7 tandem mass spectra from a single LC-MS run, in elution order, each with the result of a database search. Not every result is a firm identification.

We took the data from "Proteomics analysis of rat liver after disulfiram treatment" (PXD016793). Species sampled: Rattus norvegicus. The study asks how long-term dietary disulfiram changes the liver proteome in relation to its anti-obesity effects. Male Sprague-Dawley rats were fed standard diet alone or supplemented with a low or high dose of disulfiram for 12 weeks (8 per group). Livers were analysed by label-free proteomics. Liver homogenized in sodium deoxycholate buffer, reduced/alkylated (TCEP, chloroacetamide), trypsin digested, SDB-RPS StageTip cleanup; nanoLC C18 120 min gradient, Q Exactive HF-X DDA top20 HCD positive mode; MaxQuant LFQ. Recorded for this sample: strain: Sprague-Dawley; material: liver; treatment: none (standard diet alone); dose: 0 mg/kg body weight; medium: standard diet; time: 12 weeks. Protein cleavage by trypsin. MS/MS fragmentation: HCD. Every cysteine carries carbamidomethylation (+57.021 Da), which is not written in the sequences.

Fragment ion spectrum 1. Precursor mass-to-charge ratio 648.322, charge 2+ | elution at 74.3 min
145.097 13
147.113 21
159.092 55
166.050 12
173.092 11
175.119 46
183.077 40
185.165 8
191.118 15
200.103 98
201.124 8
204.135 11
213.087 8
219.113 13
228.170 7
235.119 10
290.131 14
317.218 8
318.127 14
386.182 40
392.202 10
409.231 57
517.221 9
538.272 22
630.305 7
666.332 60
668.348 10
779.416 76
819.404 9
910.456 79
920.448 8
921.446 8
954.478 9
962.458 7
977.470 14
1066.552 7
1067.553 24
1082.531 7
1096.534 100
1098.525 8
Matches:
#1 AQWMIQEPHR 99%
Explained intensity: 75%
Cleavages seen: 7 of 9
From protein: Adenosine kinase (Adk, Q64640)
Residues: 89-98
Ions assigned:
Imm-W 159.092
y1 175.119
b2-NH3 183.077
b2 200.103
int(PH) 235.119
int(WM-CO) 290.131
int(WM) 318.127
b3 386.182
y3-NH3 392.202
y3 409.231
b4 517.221
y4 538.272
b5 630.305
y5 666.332
y6 779.416
y7 910.456
y8 1096.534

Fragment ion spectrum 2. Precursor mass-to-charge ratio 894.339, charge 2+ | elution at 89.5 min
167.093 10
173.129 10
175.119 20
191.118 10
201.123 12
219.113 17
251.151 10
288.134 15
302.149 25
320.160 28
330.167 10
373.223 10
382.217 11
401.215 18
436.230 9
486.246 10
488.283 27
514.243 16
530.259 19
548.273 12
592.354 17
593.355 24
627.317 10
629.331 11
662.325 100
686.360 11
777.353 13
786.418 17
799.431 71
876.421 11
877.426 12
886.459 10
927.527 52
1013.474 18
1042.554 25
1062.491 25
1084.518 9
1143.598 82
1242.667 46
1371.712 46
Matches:
#1 DDEVDVDGTVEEDLGK + an iron(III) ion in place of three protons (+52.911 Da) (site open) 40%
Ions assigned:
y10 1062.491

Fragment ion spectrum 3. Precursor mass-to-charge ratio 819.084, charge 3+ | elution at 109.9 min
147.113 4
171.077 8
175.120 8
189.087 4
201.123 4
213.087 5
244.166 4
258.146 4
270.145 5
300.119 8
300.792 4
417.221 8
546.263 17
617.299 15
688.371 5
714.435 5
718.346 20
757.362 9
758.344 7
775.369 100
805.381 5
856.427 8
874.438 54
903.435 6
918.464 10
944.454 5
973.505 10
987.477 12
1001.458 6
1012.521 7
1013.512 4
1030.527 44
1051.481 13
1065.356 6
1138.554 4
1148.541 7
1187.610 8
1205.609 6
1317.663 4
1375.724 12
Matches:
#1 STEP(+15.99)CAHLLISSIGVVGTAEQNR 45%
#2 STEPCAH(+15.99)LLISSIGVVGTAEQNR 25%
Too few site-determining ions to place the modification firmly.
Ions assigned, taking the likeliest candidate:
b2-H2O 171.077
y1 175.120
b2 189.087
int(IS) 201.123
int(SIG) 258.146
b3-H2O 300.119
y3 417.221
y4 546.263
y5 617.299
y6 718.346
y7-H2O 757.362
y7-NH3 758.344
y7 775.369
y8-H2O 856.427
y8 874.438
y9 973.505
y10-H2O 1012.521
y10 1030.527
b10 1138.554
y13 1317.663

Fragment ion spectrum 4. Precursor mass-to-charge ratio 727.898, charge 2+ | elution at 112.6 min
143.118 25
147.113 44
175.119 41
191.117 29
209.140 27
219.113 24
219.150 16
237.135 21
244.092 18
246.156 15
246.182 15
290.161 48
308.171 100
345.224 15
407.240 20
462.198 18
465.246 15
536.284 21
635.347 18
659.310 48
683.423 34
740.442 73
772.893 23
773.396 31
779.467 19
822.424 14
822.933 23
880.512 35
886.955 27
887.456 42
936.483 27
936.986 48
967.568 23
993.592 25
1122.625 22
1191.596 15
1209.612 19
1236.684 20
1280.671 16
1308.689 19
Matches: no reliable match

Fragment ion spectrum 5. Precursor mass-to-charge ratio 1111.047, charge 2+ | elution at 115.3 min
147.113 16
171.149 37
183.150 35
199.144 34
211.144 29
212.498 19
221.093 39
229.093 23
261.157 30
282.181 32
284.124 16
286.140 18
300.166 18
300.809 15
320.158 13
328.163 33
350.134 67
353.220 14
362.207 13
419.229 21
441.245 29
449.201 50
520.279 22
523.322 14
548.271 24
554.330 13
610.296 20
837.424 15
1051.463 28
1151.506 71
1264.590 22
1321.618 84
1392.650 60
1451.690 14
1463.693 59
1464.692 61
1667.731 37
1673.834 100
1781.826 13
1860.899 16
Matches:
#1 VVYGEPIAAGLGTD(-18.01)GTQYWNK 40%
#2 VVYGEPIAAGLGT(-18.01)DGTQYWNK 20%
#3 VVYGEPIAAGLGTDGT(-18.01)QYWNK 20%
Too few site-determining ions to place the modification firmly.
From protein: Dihydropyrimidinase (Dpys, Q63150)
Residues: 267-287
Ions assigned, taking the likeliest candidate:
y1 147.113
a2 171.149
int(PI-CO) 183.150
b2 199.144
int(PI) 211.144
int(YG) 221.093
y2 261.157
int(PIA) 282.181
int(GEP) 284.124
int(VYG) 320.158
int(YGE) 350.134
int(PIAA) 353.220
b3 362.207
b4 419.229
int(VYGE) 449.201
a5 520.279
int(PIAAGL) 523.322
b5 548.271
y4 610.296
y16^2 837.424
y10 1151.506
y11 1264.590
y12 1321.618
y13 1392.650
y14 1463.693
y14 iso1 1464.692
y16 1673.834

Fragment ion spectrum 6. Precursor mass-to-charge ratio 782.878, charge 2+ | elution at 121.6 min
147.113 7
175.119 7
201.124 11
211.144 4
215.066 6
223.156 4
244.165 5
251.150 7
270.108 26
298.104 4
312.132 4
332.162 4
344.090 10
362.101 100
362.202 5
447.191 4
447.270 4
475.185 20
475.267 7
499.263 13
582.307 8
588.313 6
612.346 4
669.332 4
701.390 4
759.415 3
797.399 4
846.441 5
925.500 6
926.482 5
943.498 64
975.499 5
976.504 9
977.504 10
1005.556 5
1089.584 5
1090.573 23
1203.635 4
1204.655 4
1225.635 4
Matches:
#1 (+27.99)-DAM(+15.99)LFPSFIHSQK 85%
Explained intensity: 69%
Cleavages seen: 10 of 12
From protein: Catalase (Cat, P04762)
Residues: 157-169
Ions assigned:
y1 147.113
b2 215.066
int(IH-CO) 223.156
int(IH) 251.150
b3-CH4SO 298.104
int(AM(+15.99)L) 332.162
b3-H2O 344.090
b3 362.101
y3 362.202
a4 447.191
b4 475.185
y4 499.263
int(PSFIH) 582.307
y5 612.346
int(PSFIHS) 669.332
y6 759.415
y7 846.441
y8-NH3 926.482
y8 943.498
y9 1090.573

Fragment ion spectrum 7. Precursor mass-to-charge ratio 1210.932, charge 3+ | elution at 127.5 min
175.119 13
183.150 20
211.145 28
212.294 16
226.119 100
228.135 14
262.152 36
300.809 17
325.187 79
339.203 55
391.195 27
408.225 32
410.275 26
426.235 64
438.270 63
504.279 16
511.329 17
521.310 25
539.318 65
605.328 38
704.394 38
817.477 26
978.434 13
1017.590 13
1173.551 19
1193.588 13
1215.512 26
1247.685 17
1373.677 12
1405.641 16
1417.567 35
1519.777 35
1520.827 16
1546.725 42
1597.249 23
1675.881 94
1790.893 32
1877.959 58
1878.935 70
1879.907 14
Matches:
#1 IPQVTPADSGEYVCHVSN(+0.98)GVGSQETSLIVTIESR 98%
Explained intensity: 78%
Cleavages seen: 17 of 33
From protein: Heparan sulfate proteoglycan 2 (Hspg2, F1LTJ5)
Residues: 2603-2636
Ions assigned:
y1 175.119
a2 183.150
b2 211.145
int(PQ) 226.119
int(QV) 228.135
y2 262.152
int(PQV) 325.187
b3 339.203
y3 391.195
a4 410.275
int(PQVT) 426.235
b4 438.270
y4 504.279
b5-H2O 521.310
b5 539.318
y5 605.328
y6 704.394
y7 817.477
b18^2 978.434
y9 1017.590
y11 1247.685
y14 1519.777
y29^2 1546.725
y30^2 1597.249
y16 1675.881
y17 1790.893
y18 1877.959